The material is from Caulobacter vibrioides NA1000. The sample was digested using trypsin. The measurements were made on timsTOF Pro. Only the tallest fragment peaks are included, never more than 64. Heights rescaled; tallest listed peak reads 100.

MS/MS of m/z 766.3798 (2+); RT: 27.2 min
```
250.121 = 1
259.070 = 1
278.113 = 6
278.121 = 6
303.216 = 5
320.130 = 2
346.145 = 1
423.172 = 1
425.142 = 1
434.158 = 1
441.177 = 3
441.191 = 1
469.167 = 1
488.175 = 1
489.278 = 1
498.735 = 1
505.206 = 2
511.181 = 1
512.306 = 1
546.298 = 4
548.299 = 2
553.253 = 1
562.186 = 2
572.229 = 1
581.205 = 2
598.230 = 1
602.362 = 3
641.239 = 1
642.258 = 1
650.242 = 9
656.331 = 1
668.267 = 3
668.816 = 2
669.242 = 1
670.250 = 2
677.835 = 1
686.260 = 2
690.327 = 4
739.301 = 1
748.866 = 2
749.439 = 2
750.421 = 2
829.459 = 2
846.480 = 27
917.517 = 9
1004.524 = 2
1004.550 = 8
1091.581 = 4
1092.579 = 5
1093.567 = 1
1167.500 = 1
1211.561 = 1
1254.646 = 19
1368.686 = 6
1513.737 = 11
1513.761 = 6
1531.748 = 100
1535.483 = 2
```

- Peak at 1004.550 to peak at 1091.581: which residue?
  Here the gap is 87.031, a match for serine (S) with its residue mass of 87.032.

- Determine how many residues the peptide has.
  13 amino acid residues.

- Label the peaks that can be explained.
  [(303.22, "y_2"), (489.28, "y_4"), (602.36, "y_5"), (749.44, "y_6"), (846.48, "y_7"), (917.52, "y_8"), (1004.55, "y_9"), (1091.58, "y_10"), (546.30, "y_10(2+)"), (1254.65, "y_11"), (1368.69, "y_12"), (278.11, "b_2"), (441.18, "b_3"), (829.46, "y_7-NH3"), (511.18, "b_4-NH3"), (668.27, "b_6-H2O"), (669.24, "b_6-NH3"), (250.12, "a_2"), (1531.75, "parent"), (1092.58, "y_10 isotope")]

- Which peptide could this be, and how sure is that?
  YNYSSAPFLADKR (confidence 99%)